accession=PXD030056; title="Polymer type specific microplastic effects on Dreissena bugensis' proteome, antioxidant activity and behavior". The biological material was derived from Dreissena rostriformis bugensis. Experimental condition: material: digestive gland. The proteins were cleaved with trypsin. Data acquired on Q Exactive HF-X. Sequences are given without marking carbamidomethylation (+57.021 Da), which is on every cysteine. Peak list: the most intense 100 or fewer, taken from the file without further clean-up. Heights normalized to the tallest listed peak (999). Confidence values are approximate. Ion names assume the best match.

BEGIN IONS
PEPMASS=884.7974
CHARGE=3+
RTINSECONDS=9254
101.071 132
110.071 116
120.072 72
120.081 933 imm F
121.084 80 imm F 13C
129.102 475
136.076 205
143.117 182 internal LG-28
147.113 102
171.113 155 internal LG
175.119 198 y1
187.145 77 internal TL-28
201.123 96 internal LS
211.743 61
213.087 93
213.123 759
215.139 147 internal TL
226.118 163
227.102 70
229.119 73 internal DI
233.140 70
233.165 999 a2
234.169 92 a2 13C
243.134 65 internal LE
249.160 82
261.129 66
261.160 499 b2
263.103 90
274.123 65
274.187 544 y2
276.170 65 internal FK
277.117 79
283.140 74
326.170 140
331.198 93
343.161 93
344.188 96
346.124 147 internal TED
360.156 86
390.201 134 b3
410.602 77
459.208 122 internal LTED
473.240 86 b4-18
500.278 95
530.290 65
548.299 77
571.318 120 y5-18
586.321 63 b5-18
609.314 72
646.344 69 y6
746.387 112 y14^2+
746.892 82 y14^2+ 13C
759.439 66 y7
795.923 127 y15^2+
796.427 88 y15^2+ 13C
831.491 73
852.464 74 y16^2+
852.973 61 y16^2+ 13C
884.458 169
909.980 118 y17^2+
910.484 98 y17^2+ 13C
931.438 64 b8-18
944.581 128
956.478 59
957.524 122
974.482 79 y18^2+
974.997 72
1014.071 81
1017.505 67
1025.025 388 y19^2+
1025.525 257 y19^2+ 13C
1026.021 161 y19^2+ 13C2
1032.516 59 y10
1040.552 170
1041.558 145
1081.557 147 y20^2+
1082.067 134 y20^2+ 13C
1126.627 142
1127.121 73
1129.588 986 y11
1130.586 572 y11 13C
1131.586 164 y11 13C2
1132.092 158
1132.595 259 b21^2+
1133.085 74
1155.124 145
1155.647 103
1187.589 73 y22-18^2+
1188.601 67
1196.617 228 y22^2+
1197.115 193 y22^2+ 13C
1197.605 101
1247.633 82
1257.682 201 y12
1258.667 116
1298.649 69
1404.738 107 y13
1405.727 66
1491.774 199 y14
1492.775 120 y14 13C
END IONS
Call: FLETLTEDIVSFKPSGELGLSDVR
Estimated confidence: 99%
Modifications: none
Error: +0.4 ppm
Share of listed intensity explained: 63%
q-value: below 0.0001